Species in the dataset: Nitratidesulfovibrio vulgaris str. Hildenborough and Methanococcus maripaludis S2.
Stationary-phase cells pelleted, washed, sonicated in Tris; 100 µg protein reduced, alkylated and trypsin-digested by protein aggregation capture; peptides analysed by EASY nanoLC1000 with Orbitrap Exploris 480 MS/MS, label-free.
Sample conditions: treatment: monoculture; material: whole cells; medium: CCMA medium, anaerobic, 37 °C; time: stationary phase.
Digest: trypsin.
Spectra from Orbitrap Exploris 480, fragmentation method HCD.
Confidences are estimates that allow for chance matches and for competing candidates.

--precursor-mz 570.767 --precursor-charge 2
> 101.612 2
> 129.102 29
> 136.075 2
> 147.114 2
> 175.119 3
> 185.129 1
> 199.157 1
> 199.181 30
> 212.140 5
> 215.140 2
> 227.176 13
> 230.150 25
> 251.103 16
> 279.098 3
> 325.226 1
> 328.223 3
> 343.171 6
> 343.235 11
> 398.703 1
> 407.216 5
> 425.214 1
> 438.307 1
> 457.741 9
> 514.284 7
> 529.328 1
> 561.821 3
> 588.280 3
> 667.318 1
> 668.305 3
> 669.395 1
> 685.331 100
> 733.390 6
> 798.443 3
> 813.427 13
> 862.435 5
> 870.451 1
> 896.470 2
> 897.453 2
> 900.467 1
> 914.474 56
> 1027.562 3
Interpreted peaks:
m/z 147.114: y1
m/z 343.235: y3
m/z 529.328: y5
m/z 733.390: y7
m/z 862.435: y8
m/z 279.098: b2
m/z 129.102: y1-H2O
m/z 325.226: y3-H2O
m/z 669.395: y7-CH4SO
m/z 251.103: a2
m/z 136.075: immonium Y
What it could be:
#1 DYEGM[Oxidation]SVPVK [0.90]
Modifications: oxidation on M5
Chemical formula: C49H77N11O18S
Calculated mass: 1139.5169 Da
Bonds covered: 5 of 9
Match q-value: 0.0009
Protein: Large ribosomal subunit protein uL11 (rpl11, P62445)
Protein positions: 45-54
Organism: Methanococcus maripaludis
Precursor neutral mass: 1139.519 Da
Likely also present: LITKPYSYR, charge 2, m/z 570.83; its peaks: y1 175.119, b2 227.176, b3 328.223, y3 425.214, y4 588.280, y5 685.331, y6 813.427, y7 914.474, y8 1027.562